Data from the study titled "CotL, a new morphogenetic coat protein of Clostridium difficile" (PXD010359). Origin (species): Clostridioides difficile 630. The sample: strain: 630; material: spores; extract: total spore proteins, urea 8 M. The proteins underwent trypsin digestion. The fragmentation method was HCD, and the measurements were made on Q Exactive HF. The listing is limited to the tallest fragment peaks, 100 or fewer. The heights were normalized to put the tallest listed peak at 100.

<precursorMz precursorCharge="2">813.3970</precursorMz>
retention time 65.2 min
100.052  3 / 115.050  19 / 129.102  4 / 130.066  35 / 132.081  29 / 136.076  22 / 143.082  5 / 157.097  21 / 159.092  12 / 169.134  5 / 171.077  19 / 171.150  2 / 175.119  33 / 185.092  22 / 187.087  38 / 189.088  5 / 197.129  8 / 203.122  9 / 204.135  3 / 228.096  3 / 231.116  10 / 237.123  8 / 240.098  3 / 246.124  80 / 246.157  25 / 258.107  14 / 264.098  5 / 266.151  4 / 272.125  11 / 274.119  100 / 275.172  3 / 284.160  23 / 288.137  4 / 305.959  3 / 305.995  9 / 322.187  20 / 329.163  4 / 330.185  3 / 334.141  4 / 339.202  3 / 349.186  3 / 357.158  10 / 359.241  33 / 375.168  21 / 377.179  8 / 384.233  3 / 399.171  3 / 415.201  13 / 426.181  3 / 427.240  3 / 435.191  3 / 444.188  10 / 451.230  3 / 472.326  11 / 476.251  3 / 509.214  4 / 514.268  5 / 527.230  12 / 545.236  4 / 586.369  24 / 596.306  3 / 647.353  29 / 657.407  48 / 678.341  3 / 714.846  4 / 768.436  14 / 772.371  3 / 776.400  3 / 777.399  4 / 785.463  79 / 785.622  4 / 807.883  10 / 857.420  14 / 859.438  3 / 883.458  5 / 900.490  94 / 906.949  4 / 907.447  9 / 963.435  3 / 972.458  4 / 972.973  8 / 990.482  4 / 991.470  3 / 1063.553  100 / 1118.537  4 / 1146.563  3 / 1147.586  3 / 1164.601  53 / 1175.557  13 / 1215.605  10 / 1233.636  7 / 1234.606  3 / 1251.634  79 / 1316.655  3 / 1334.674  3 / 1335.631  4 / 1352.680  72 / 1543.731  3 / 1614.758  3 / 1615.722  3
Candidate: SWTSTYDQANILAR (confidence 0.99)
Modifications: none | Molecular formula: C71H108N20O24 | Monoisotopic mass: 1624.7845 Da | Share of listed intensity explained: 63% | From protein: Peroxiredoxin (cotE, Q18BV5) | Location: 676-689 | Protein's organism: Clostridioides difficile | Observed mass: 1624.779 Da
Peak labels: 136.08 [imm. Y], 159.09 [imm. W], 171.08 [int TS-H2O], 175.12 [y1], 189.09 [int TS], 246.12 [a2], 246.16 [y2], 274.12 [b2], 288.14 [int WT], 357.16 [b3-H2O], 359.24 [y3], 375.17 [b3], 444.19 [b4-H2O], 472.33 [y4], 545.24 [b5-H2O], 586.37 [y5], 657.41 [y6], 768.44 [y7-NH3], 785.46 [y7], 883.46 [y8-NH3], 900.49 [y8], 1063.55 [y9], 1147.59 [y10-NH3], 1164.60 [y10], 1234.61 [y11-NH3], 1251.63 [y11], 1334.67 [y12-H2O], 1352.68 [y12]